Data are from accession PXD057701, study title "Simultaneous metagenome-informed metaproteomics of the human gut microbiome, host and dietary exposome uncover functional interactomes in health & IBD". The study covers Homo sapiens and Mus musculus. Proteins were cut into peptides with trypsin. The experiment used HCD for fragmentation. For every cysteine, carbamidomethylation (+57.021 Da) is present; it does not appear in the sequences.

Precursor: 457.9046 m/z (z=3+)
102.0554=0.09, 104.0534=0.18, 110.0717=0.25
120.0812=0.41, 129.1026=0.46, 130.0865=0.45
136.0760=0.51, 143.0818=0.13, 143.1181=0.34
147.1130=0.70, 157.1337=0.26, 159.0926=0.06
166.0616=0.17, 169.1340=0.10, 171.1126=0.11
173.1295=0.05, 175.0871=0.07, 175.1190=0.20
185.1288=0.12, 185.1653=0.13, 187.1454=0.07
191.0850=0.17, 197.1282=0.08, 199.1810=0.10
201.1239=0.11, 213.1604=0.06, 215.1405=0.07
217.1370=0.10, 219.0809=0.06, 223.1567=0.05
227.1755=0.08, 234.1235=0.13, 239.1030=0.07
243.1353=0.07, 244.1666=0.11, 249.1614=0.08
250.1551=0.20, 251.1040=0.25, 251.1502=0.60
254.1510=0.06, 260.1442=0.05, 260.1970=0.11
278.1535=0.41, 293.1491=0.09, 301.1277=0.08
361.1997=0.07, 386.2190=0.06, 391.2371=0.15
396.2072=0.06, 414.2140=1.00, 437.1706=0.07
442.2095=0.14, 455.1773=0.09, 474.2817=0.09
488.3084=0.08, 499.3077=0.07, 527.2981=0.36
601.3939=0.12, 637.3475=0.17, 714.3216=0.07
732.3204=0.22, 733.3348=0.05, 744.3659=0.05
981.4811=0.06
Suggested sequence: IHYLLN(-17.03)EDIMK, probability 70%; else another sequence or form, probability 30%
Neutral mass: 1370.692 Da
What each peak is:
E immonium 102.0554
M immonium 104.0534
H immonium 110.0717
y1-H2O 129.1026
y1-NH3 130.0865
Y immonium 136.0760
y1 147.1130
internal LL-CO 199.1810
a2 223.1567
internal LL 227.1755
b2 251.1502
y2-H2O 260.1442
y2 278.1535
internal HY 301.1277
a3 386.2190
y3 391.2371
b3-H2O 396.2072
b3 414.2140
internal LN(-17.03)ED 455.1773
b4 527.2981
y6 732.3204